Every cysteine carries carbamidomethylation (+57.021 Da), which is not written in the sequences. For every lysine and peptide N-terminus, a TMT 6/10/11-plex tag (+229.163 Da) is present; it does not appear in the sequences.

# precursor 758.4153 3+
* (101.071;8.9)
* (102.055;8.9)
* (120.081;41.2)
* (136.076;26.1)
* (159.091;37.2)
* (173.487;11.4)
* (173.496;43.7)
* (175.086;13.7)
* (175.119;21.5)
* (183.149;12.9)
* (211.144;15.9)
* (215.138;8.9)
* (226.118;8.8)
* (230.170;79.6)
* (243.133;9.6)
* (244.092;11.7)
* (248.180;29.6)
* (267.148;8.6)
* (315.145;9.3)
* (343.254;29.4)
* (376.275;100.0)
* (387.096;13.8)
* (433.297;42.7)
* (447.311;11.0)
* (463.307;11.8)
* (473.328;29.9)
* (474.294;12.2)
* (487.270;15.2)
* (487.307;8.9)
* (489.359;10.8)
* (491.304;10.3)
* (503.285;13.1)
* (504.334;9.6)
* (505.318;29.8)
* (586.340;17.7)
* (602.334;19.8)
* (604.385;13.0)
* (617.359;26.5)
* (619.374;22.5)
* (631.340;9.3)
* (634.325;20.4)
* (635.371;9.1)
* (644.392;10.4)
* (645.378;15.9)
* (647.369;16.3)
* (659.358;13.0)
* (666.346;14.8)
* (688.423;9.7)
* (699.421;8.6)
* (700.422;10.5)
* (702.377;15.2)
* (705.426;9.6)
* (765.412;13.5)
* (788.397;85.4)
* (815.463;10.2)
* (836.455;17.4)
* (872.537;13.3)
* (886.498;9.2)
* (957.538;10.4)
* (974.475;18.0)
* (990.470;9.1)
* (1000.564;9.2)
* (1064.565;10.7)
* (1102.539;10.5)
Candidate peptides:
#1 LPFTALGSGQDAALAVLEDR (90%)
Modified residues: only the fixed ones
Formula: C98[13C]4H166N25[15N]O32
Precursor mass error: -1.1 ppm
Observed mass: 2272.224 Da
Order not fixed by the main ion series: P2-T4, A5-L6, G7-D11, V16-D19
Ions assigned:
- imm(Q), 101.07
- imm(E), 102.06
- imm(F), 120.08
- y1, 175.12
- tag ion, 230.17
- b1, 343.25
- y5, 631.34
- b4, 688.42
- y6, 702.38
- y7, 815.46
- b6, 872.54
- y8, 886.50
- y9, 957.54

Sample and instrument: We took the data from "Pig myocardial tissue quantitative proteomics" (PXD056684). The sample is from Sus scrofa domesticus. Experimental condition: strain: Large White; material: myocardial tissue. Protease for the digest: trypsin. Spectra were recorded on Orbitrap Fusion using HCD fragmentation.